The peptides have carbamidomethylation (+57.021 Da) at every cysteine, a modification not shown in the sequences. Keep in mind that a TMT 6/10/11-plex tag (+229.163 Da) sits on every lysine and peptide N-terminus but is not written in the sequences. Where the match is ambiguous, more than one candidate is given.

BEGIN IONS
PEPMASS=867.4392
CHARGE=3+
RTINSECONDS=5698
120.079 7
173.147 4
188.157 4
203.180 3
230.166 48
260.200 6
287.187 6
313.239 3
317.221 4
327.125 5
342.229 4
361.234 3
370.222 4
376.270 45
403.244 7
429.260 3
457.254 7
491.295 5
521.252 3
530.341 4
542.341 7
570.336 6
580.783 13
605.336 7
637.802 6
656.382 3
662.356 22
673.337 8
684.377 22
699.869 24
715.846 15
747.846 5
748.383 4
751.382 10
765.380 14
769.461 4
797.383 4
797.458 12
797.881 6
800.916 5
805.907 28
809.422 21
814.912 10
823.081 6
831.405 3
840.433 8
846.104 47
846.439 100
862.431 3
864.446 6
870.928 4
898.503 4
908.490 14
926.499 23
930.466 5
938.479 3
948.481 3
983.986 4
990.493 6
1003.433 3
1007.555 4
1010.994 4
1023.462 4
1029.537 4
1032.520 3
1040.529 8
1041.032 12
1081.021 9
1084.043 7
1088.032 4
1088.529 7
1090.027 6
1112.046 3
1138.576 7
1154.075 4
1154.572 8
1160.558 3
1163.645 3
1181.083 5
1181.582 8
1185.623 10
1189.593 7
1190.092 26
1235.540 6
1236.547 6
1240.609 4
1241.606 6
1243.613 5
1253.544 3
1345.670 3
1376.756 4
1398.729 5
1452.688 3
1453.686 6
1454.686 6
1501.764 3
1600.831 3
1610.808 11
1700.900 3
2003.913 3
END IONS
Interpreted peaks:
376.270,y1 +K
491.295,y2 +D
605.336,y3 +N
662.356,y4 +G
809.422,y5 +F
908.490,y6 +V
1007.555,y7 +V
1163.645,y9 +GV
1376.756,y11 +NV
1610.808,y13 +PD[Cation:Na]
805.907,y13++
983.986,y16++ +NLE
1040.529,y17++ +L
1084.043,y18++ +S
287.187,b1 +G
521.252,b3 +M[Oxidation]S
990.493,b7
370.222,b2-CH4SO
457.254,b3-CH4SO
570.336,b4-CH4SO
684.377,b5-CH4SO
797.458,b6-CH4SO
926.499,b7-CH4SO
1160.558,b9-CH4SO
846.104,p-CH4SO+++
120.079,imm F
230.166,tag ion
846.439,p-CH4SO+++ iso1
1041.032,y17++ iso1
Proposed peptide: GM[Oxidation]SLNLEPDNVGVVVFGNDK, carrying a sodium ion in place of a proton (+21.982 Da) at an undetermined site
Chance of being right: 90%
Other possibilities: none
Protein match: ATP synthase F(1) complex subunit alpha, mitochondrial (Atp5f1a, Q03265)
Protein's organism: Mus musculus

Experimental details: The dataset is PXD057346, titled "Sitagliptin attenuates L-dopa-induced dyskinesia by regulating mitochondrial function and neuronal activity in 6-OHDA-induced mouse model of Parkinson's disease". Derived from Mus musculus. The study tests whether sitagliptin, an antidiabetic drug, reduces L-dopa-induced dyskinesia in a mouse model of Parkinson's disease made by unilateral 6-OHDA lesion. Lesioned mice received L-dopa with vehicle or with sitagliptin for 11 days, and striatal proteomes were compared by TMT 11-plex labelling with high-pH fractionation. Proteolysis was carried out with trypsin. Spectra from Orbitrap Exploris 240, fragmentation method HCD.